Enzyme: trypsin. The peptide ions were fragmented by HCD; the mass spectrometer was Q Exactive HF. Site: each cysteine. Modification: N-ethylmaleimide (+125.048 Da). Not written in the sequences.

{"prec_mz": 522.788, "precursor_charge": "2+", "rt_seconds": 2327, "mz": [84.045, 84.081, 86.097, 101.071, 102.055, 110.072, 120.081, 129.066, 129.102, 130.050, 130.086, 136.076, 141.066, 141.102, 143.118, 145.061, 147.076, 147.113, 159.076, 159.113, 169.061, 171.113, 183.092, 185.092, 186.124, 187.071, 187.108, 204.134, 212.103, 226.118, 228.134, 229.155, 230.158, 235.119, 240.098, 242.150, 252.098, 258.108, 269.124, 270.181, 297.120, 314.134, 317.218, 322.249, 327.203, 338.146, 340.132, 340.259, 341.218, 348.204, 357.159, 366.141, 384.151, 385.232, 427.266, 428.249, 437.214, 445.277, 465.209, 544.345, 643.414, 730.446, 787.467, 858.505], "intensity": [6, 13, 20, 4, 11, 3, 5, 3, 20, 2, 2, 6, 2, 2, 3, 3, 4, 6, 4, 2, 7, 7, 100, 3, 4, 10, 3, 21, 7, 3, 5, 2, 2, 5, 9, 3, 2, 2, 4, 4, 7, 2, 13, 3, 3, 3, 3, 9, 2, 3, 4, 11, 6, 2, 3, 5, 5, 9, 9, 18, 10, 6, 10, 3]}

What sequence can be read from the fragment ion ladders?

The 2+ precursor ion, m/z 522.788, has neutral mass 1043.561 Da.

With water plus a proton (19.018) as the starting point, the y ladder from the C-terminus reads:
y1 147.113: +128.095 = K
y2 204.134: +57.021 = G
y3 317.218: +113.084 = L/I
y4 445.277: +128.059 = Q
y5 544.345: +99.068 = V
y6 643.414: +99.069 = V
y7 730.446: +87.032 = S
y8 787.467: +57.021 = G
y9 858.505: +71.038 = A
Gap between the last y ion and the whole peptide (MH+): 186.06 = a gap that could be W, or A + D, or E + G

We read the b series from the N-terminus, starting from a proton (1.007):
b ion 187.071: +186.064 = a gap that could be W, or A + D, or E + G
b ion 258.108: +71.037 = A

These steps get as far as (186.064 Da)AGSVVQLGK, leaving the gaps open. I and L are not distinguished.

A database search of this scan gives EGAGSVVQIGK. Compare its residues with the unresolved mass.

EG accounts for the 186.064 gap (calc. 186.064).
Peptide mass: 1043.561 Da (calculated).

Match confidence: 99%
Peaks accounted for: 84.05 -> Imm-E-H2O | 84.08 -> Imm-K-NH3 | 86.10 -> Imm-L/I | 101.07 -> Imm-Q | 102.06 -> a1 | 129.10 -> y1-H2O | 130.09 -> y1-NH3 | 147.11 -> y1 | 159.08 -> a2 | 169.06 -> b2-H2O | 186.12 -> y2-H2O | 187.07 -> b2 | 187.11 -> y2-NH3 | 204.13 -> y2 | 240.10 -> b3-H2O | 258.11 -> b3 | 297.12 -> b4-H2O | 317.22 -> y3 | 327.20 -> internal VVQ | 341.22 -> internal VQI | 384.15 -> b5-H2O | 385.23 -> y8-H2O++ | 427.27 -> y4-H2O | 428.25 -> y4-NH3 | 445.28 -> y4 | 544.35 -> y5 | 643.41 -> y6 | 730.45 -> y7 | 787.47 -> y8 | 858.51 -> y9